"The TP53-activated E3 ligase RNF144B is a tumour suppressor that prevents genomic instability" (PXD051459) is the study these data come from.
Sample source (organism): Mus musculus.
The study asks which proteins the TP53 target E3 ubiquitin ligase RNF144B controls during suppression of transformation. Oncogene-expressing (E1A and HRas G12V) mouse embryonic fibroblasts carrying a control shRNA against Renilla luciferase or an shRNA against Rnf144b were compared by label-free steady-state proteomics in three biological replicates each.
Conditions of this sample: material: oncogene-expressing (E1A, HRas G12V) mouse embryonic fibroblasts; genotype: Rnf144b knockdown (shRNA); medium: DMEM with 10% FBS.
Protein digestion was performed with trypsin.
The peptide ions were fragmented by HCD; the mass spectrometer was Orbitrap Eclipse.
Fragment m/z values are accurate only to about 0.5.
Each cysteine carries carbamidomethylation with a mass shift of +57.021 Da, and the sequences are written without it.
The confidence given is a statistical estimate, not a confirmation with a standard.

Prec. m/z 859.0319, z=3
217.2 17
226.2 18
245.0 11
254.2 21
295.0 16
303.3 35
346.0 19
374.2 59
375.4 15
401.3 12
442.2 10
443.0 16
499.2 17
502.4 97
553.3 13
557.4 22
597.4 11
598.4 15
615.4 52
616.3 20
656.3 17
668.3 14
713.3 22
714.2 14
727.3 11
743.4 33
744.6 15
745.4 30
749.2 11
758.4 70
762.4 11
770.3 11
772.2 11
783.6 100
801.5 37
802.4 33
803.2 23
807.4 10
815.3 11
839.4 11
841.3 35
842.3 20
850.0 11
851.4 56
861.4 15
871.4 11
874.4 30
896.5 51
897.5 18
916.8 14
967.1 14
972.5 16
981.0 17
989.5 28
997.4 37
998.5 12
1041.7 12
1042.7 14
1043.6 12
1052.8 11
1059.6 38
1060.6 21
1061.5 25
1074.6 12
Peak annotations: 303.3 -> y2 | 374.2 -> y3 | 502.4 -> y4 | 615.4 -> y5 | 743.4 -> y6 | 874.4 -> y7 | 989.5 -> y8 | 254.2 -> b2 | 553.3 -> b5 | 668.3 -> b6 | 896.5 -> b8 | 997.4 -> b9 | 499.2 -> b9^2 | 851.4 -> b15^2 | 916.8 -> b16^2 | 981.0 -> b17^2 | 597.4 -> y5-H2O | 598.4 -> y5-NH3 | 727.3 -> b13-H2O^2 | 226.2 -> a2 | 972.5 -> y8-NH3 or b17-NH3^2 | 375.4 -> y3 M+1 | 616.3 -> y5 M+1 | 897.5 -> b8 M+1 | 998.5 -> b9 M+1
Possible identities: {"RPSPDDDLTDEDN[+0.9840]DDMQLQAQR": "fairly confident, 90%"}
Modified residues: deamidation on N13; Calculated monoisotopic mass: 2574.0776 Da; Bond coverage: 12 of 21; Organism: Mus musculus; Neutral mass: 2574.074 Da